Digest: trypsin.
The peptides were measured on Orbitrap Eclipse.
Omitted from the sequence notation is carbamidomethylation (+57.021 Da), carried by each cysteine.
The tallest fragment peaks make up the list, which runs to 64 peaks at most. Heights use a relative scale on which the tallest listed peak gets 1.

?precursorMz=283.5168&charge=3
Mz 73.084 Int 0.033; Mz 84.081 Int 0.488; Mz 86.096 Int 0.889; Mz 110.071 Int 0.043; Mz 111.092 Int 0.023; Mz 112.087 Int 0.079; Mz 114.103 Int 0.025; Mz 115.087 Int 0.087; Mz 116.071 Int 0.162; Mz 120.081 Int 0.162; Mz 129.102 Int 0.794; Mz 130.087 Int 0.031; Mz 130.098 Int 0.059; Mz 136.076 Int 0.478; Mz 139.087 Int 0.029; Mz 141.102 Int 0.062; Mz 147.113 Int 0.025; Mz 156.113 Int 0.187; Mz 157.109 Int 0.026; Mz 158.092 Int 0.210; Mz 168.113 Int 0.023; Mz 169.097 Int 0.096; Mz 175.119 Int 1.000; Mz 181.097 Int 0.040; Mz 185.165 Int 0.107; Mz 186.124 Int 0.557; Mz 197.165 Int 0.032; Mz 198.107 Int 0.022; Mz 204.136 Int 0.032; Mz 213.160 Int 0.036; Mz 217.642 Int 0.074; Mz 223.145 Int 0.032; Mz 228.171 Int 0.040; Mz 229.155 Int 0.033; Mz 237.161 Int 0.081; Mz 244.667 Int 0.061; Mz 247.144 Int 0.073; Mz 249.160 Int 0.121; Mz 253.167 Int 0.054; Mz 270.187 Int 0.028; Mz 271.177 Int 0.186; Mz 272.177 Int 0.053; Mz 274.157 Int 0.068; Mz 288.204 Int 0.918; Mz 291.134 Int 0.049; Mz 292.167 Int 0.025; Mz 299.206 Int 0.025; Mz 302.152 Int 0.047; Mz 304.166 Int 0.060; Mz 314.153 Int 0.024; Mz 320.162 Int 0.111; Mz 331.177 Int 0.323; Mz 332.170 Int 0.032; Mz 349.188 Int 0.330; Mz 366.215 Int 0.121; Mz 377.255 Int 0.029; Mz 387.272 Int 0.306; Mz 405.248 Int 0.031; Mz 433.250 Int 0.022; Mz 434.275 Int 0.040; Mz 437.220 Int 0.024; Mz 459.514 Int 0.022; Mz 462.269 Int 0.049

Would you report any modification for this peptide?
No modification to report.

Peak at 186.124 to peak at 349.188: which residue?
The gap comes to 163.064. The residue that fits is tyrosine (Y), residue mass 163.063.

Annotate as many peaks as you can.
175.119 = y1, 288.204 = y2, 86.096 = immonium L/I, 186.124 = b2, 84.081 = immonium K-17, 136.076 = immonium Y, 349.188 = b3, 331.177 = b3-18, 387.272 = y3, 158.092 = y1-17, 271.177 = y2-17, 185.165 = internal IV-28, 169.097 = b2-17, 112.087 = immonium R-17, 462.269 = b4, 434.275 = a4, 213.160 = internal IV, 405.248 = internal KYI, 157.109 = y1-18, 292.167 = internal KY, 168.113 = b2-18

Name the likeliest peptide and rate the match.
GKYIVLR
Confidence in the match: probable, 95%